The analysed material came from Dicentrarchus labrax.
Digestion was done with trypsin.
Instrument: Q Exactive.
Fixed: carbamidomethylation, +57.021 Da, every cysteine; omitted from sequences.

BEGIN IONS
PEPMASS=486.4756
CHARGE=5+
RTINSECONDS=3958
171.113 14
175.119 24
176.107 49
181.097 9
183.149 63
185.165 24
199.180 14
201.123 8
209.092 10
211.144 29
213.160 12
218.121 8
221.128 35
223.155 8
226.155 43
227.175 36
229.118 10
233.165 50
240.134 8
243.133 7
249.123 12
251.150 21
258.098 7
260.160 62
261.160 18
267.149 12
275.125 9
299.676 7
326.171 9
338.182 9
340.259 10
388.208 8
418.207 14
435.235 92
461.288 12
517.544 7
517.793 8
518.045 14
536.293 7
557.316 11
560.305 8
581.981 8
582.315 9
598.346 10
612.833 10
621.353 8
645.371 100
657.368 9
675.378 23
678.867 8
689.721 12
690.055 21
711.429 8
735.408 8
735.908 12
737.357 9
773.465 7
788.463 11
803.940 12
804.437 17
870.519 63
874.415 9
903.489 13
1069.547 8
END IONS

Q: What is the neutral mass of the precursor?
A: Multiplying (m/z − 1.00728) by 5 gives a neutral mass of 2427.342 Da.

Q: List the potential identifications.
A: IFTPLLHHIDNEKPKPIPYR
Assignment confidence: 99%
Next best: n/a

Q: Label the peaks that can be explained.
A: 175.119: y1; 218.121: y3++; 233.165: a2; 261.160: b2; 338.182: y2; 388.208: internal LHH; 418.207: y3-NH3; 435.235: y3; 461.288: internal PLLH; 536.293: y13+++; 581.981: y14+++; 582.315: y14+++ isotope; 598.346: internal PLLHH; 621.353: y10++; 645.371: y5; 657.368: y16+++; 678.867: y11++; 689.721: y17+++; 690.055: y17+++ isotope; 711.429: internal PLLHHI; 735.408: y12++; 735.908: y12++ isotope; 773.465: y6; 803.940: y13++; 804.437: y13++ isotope; 870.519: y7

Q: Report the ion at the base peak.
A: m/z 645.371, ion y5, the last 5 residues (PIPYR), charge 1+.